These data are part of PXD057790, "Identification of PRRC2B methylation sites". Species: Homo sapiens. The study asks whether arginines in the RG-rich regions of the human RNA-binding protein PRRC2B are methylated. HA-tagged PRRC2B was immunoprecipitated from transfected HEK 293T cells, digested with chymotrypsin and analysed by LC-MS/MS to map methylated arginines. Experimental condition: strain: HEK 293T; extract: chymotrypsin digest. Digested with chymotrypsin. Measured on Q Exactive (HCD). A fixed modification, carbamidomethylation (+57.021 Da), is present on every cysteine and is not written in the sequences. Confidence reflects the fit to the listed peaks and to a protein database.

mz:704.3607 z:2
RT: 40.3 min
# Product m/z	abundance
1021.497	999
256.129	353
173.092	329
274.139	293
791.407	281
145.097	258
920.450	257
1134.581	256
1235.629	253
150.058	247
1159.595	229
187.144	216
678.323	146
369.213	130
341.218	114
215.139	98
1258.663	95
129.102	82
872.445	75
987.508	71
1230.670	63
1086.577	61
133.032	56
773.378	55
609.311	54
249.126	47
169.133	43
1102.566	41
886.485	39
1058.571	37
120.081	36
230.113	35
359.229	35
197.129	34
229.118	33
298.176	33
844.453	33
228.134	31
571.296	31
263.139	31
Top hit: TATITEIRDTGVM (99%)
Modified residues: none
Theoretical neutral mass: 1406.7075 Da
Precursor mass error: -0.5 ppm
Intensity explained: 84%
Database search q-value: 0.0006
Protein's organism: Homo sapiens
Measured neutral mass: 1406.707 Da
Cleavage: one end was not made by the enzyme
Order not shown by the fragments: T1-A2, R8-T10
Identified fragments: y1 = 150.06, y2 = 249.13, y6 = 678.32, y7 = 791.41, y8 = 920.45, y9 = 1021.50, y10 = 1134.58, y11 = 1235.63, b2 = 173.09, b3 = 274.14, b10 = 1102.57, b11 = 1159.60, b12 = 1258.66, y11-H2O++ = 609.31, b3-H2O = 256.13, b4-H2O = 369.21, b11-H2O++ = 571.30, a2 = 145.10, a12 = 1230.67, int(TI-CO) = 187.14, int(TI-H2O) = 197.13, int(TI) = 215.14